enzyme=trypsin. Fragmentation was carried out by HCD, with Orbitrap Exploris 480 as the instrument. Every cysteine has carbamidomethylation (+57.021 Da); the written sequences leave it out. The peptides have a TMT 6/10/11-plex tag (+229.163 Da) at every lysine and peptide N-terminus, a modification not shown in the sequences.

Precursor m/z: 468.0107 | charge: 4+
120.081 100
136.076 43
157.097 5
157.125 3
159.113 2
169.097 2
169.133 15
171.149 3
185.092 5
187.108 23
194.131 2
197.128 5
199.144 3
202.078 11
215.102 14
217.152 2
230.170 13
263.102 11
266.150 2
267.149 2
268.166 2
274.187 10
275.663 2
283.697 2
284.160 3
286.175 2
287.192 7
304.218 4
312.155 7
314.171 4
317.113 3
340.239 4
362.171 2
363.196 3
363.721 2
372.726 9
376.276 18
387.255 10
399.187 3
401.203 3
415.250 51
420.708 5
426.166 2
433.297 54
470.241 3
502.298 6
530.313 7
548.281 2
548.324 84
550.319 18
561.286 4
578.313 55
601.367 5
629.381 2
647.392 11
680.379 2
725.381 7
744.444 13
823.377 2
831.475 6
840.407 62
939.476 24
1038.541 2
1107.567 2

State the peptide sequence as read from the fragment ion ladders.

Charge 4+ and m/z 468.0107 put the neutral mass of the precursor at 1868.014 Da.

Reading the y ions from the C-terminus, with water plus a proton (19.018) as the start:
y1 376.276: +357.258 = K(+229.16)
y2 433.297: +57.021 = G
y3 548.324: +115.027 = D
y4 647.392: +99.068 = V
y5 744.444: +97.052 = P
y6 831.475: +87.031 = S
Spacing between the final y ion and MH+: 1037.55 = an unread stretch

b series, reading in from the N-terminus, initial value a proton (1.007):
b1 287.192: +286.185 = G with the terminal +229.16
b2 415.250: +128.058 = Q
b3 578.313: +163.063 = Y
b4 725.381: +147.068 = F
b5 840.407: +115.026 = D
b6 939.476: +99.069 = V
b7 1038.541: +99.065 = V

GQYFDVVSPVDGK is the matched peptide, and its calculated mass is 1868.009 Da.

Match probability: 0.99
Annotation:
- 120.081: immonium F
- 136.076: immonium Y
- 157.097: int. SP-28
- 159.113: int. VS-28
- 169.097: int. VS-18
- 169.133: int. PV-28
- 171.149: int. VV-28
- 185.092: int. SP
- 187.108: int. VS
- 197.128: int. PV
- 199.144: int. VV
- 215.102: int. DV
- 217.152: y2^2
- 230.170: intact tag
- 263.102: int. FD
- 266.150: y3-17^2
- 268.166: int. VVS-18
- 284.160: int. VSP
- 286.175: int. VVS
- 287.192: b1
- 312.155: int. PVD
- 314.171: int. DVV
- 362.171: int. FDV
- 363.721: y5-18^2
- 372.726: y5^2
- 376.276: y1
- 387.255: a2
- 399.187: int. SPVD
- 401.203: int. DVVS
- 415.250: b2
- 426.166: int. YFD
- 433.297: y2
- 530.313: y3-18
- 548.324: y3
- 550.319: a3
- 561.286: b3-17
- 578.313: b3
- 629.381: y4-18
- 647.392: y4
- 725.381: b4
- 744.444: y5
- 823.377: b5-17
- 831.475: y6
- 840.407: b5
- 939.476: b6
- 1038.541: b7
- 1107.567: b8-18